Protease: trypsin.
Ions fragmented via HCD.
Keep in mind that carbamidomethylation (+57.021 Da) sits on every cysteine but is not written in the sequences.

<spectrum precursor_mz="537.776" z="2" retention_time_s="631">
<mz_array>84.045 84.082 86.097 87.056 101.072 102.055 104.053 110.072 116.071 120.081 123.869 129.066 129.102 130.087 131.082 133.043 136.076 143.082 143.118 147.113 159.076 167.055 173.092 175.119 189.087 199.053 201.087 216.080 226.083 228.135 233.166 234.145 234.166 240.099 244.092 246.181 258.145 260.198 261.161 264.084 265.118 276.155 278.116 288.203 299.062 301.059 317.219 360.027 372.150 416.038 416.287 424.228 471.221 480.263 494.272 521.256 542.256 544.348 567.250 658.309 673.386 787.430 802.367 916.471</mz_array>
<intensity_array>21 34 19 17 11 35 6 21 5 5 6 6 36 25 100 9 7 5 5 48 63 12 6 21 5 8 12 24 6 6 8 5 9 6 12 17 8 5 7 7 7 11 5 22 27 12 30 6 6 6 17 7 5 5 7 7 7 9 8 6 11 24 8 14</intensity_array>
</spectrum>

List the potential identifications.
- SAENEQVAVK, very strong, 99%

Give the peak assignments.
84.045 = imm(E-H2O); 84.082 = imm(K-NH3); 87.056 = imm(N); 101.072 = imm(Q); 102.055 = imm(E); 129.102 = y1-H2O; 130.087 = y1-NH3; 131.082 = a2; 147.113 = y1; 159.076 = b2; 246.181 = y2; 317.219 = y3; 372.150 = internal-NEQ; 416.287 = y4; 471.221 = internal-NEQV; 544.348 = y5; 673.386 = y6; 787.430 = y7; 916.471 = y8

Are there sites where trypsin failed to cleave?
Missed sites: 0.

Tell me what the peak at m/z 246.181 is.
m/z 246.181 is due to y2, that is, the last 2 residues (VK), charge 1+.

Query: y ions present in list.
y1, y2, y3, y4, y5, y6, y7 and y8.